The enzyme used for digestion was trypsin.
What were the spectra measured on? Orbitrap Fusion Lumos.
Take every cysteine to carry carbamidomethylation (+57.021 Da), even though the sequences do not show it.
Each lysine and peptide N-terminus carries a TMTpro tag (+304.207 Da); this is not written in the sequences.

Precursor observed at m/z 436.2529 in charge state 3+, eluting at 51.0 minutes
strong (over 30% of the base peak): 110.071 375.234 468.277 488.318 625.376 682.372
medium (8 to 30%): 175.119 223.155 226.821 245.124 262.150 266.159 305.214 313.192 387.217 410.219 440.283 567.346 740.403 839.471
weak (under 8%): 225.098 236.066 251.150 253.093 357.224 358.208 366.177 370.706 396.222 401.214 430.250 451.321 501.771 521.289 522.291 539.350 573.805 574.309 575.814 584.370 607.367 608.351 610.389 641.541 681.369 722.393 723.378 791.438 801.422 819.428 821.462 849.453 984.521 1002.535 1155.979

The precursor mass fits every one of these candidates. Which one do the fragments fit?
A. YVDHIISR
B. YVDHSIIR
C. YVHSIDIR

Choose A, YVDHIISR. The counts of b and y ions that match are 14 for A, 12 for B and 8 for C.

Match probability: 0.99
Peak identities:
m/z 110.071: Imm-H
m/z 175.119: y1
m/z 223.155: internal HI-CO
m/z 225.098: internal DH-CO
m/z 245.124: y2-NH3
m/z 251.150: internal HI
m/z 253.093: internal DH
m/z 262.150: y2
m/z 305.214: intact tag
m/z 313.192: y5++
m/z 357.224: y3-H2O
m/z 358.208: y3-NH3
m/z 366.177: internal DHI
m/z 370.706: y6++
m/z 375.234: y3
m/z 401.214: b4-H2O++
m/z 410.219: b4++
m/z 430.250: p-H2O+++
m/z 440.283: a1
m/z 468.277: b1
m/z 488.318: y4
m/z 539.350: a2
m/z 567.346: b2
m/z 607.367: y5-H2O
m/z 608.351: y5-NH3
m/z 625.376: y5
m/z 682.372: b3
m/z 722.393: y6-H2O
m/z 723.378: y6-NH3
m/z 740.403: y6
m/z 791.438: a4
m/z 801.422: b4-H2O
m/z 819.428: b4
m/z 821.462: y7-H2O
m/z 839.471: y7